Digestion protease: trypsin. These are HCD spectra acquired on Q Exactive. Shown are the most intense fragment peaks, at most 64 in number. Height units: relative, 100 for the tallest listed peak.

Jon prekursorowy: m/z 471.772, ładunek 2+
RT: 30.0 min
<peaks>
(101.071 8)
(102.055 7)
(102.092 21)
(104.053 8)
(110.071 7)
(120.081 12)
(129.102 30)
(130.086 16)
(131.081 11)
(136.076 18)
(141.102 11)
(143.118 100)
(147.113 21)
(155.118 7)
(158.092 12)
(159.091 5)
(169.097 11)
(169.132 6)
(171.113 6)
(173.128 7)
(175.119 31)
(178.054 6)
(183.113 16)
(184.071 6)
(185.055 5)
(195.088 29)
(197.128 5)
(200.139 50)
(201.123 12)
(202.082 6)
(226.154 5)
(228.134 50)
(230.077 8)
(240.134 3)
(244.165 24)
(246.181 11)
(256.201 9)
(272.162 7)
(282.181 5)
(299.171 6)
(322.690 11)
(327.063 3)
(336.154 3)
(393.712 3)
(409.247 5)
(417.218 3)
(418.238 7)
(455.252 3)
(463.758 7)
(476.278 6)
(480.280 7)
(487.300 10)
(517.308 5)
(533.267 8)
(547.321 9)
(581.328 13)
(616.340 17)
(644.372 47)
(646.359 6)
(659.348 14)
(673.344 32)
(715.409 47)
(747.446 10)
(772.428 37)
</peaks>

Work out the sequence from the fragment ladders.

The precursor appears at m/z 471.772 with charge 2+; its neutral mass is 941.529 Da.

Reading the y ions from the C-terminus, with water plus a proton (19.018) as the start:
y1 175.119: +156.101 = R
y? 476.278: +301.159 = a gap that this step does not resolve
y? 547.321: +71.043 = A
y? 644.372: +97.051 = P
y? 715.409: +71.037 = A
y? 772.428: +57.019 = G
The last y ion falls 170.11 short of MH+, which corresponds to L/I with the terminal +57.02

With a proton (1.007) as the starting point, the b ladder from the N-terminus reads:
b1 171.113: +170.106 = L/I with the terminal +57.02
b2 228.134: +57.021 = G
b3 299.171: +71.037 = A

What the steps support is (+57.02)-LGAPA[301.159]R; they leave the rest open. Any L could be I.

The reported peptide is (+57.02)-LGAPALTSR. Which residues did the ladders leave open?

LTS accounts for the 301.159 gap (calc. 301.164).
Its calculated mass is 941.529 Da, and the precursor gives 941.529.

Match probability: 85%
Explained peaks: 143.118 a1; 200.139 a2; 228.134 b2; 715.409 y7; 644.372 y6; 772.428 y8; 175.119 y1; 158.092 y1-NH3; 141.102 internal AP-CO; 322.690 y6++; 169.097 internal AP; 547.321 y5; 476.278 y4; 299.171 b3; 171.113 b1; 282.181 internal PAL; 240.134 internal APA